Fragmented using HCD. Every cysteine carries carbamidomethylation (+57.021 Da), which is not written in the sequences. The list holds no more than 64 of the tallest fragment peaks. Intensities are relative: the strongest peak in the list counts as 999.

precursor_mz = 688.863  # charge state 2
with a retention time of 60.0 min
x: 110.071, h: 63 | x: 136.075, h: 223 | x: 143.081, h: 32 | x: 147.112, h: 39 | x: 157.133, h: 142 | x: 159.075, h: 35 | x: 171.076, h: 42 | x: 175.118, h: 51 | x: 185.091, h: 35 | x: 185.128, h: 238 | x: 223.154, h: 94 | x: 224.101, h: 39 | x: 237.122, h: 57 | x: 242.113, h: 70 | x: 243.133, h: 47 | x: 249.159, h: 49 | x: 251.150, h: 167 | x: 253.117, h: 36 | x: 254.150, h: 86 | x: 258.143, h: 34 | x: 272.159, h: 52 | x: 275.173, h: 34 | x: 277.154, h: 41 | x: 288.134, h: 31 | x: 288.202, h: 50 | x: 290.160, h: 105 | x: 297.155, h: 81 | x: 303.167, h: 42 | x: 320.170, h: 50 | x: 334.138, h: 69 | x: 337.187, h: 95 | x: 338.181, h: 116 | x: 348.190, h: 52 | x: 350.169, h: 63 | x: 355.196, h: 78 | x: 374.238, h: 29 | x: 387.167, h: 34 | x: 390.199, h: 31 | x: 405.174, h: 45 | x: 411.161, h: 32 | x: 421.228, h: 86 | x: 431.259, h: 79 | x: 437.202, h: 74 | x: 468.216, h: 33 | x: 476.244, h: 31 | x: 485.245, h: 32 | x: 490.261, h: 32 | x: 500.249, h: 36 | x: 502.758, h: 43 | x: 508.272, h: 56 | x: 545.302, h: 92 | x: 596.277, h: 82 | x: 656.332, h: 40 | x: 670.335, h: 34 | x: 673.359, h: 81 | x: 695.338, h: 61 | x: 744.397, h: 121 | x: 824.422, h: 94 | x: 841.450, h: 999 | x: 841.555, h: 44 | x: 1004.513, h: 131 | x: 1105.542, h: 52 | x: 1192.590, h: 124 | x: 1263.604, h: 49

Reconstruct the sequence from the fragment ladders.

The precursor m/z of 688.863 at charge 2+ translates to a neutral mass of 1375.711 Da.

y series, C-terminal end first, starting from the mass of water plus a proton (19.018):
y1 147.112: +128.094 = K
y3 374.238: +227.126 = a mass that would fit A + R, or L/I + N, or Q + V
y4 431.259: +57.021 = G
y5 545.302: +114.043 = N
y6 673.359: +128.057 = Q
y7 744.397: +71.038 = A
y8 841.450: +97.053 = P
y9 1004.513: +163.063 = Y
y11 1192.590: +188.077 = a mass that would fit G + M, or S + T
Subtracting the last y ion from MH+: 184.13 = a mass that would fit A + L/I

b ions read from the N-terminal end; the starting point is a proton (1.007):
b2 185.128: +184.121 = a mass that would fit A + L/I
b3 272.159: +87.031 = S

Given the precursor mass, the b ion at 272.159 and the y ion at 1004.513 break bonds that are 101.05 apart: T

That gives [184.121 Da]STYPAQNG[227.126 Da]K; these steps do not settle the rest.

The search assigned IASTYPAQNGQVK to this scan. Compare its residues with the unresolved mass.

IA weighs 184.121, for the gap of 184.121.
QV weighs 227.127, for the gap of 227.126.
Whole peptide: calculated 1375.710 Da, measured 1375.711.

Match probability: 98%
Identified fragments: 136.075 imm Y | 147.112 y1+ | 157.133 a2+ | 159.075 internal-AS | 185.128 b2+ | 254.150 b3-H2O+ | 272.159 b3+ | 297.155 internal-PAQ | 337.187 y6++ | 355.196 b4-H2O+ | 374.238 y3+ | 421.228 y8++ | 431.259 y4+ | 468.216 internal-PAQNG | 502.758 y9++ | 545.302 y5+ | 596.277 internal-PAQNGQ | 656.332 y6-NH3+ | 673.359 y6+ | 744.397 y7+ | 824.422 y8-NH3+ | 841.450 y8+ | 1004.513 y9+ | 1192.590 y11+